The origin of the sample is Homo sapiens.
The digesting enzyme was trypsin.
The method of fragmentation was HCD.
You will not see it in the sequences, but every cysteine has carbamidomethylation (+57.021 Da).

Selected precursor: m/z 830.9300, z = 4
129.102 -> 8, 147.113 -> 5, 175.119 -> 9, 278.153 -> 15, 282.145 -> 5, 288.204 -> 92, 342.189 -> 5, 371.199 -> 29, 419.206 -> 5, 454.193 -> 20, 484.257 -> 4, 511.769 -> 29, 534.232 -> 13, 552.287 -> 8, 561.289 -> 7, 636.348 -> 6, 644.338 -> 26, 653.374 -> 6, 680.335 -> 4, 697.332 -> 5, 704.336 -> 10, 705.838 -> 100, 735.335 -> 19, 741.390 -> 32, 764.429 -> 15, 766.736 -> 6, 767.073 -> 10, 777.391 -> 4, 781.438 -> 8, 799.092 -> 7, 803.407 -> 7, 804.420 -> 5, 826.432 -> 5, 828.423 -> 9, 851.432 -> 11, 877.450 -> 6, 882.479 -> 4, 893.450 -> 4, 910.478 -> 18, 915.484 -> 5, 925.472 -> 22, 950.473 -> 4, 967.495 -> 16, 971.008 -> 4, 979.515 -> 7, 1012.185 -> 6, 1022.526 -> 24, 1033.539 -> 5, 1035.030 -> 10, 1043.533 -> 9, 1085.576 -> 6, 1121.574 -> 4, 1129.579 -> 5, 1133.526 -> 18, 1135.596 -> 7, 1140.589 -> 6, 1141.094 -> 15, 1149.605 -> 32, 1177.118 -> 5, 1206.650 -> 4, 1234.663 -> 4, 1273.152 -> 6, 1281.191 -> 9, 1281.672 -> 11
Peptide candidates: {"QGRPTLQEGPGLQQKPRPEAEPPSPPSGDLR with an M+1 precursor": "75%", "QGRPTLQEGPGLQ[Deamidated]QKPRPEAEPPSPPSGDLR": "10%"}
Protein match: TBC1 domain family member 22A (TBC1D22A, Q8WUA7)
Taxon: Homo sapiens
Matched peaks (best match): y1 175.119 | internal PPS 282.145 | y2 288.204 | b3 342.189 | y7²⁺ 371.199 | internal PPSGD 454.193 | b9²⁺ 484.257 | y10²⁺ 511.769 | b11-H2O²⁺ 552.287 | b11²⁺ 561.289 | b6-NH3 636.348 | y6 644.338 | b6 653.374 | internal PRPEAE 680.335 | y7 741.390 | b21³⁺ 766.736 | b21³⁺ iso1 767.073 | b7 781.438 | b22³⁺ 799.092 | precursor-NH3⁴⁺ 826.432 | y8 828.423 | y16²⁺ 851.432 | a8 882.479 | b8-NH3 893.450 | b8 910.478 | y17²⁺ 915.484 | y9 925.472 | b9-NH3 950.473 | b9 967.495 | y18-NH3²⁺ 971.008 | y18²⁺ 979.515 | y10 1022.526 | y19-NH3²⁺ 1035.030 | y19²⁺ 1043.533 | b11 1121.574 | b21-H2O²⁺ 1140.589 | b21-NH3²⁺ 1141.094 | b21²⁺ 1149.605 | y22²⁺ 1177.118 | b12 1234.663 | b24-NH3²⁺ 1281.672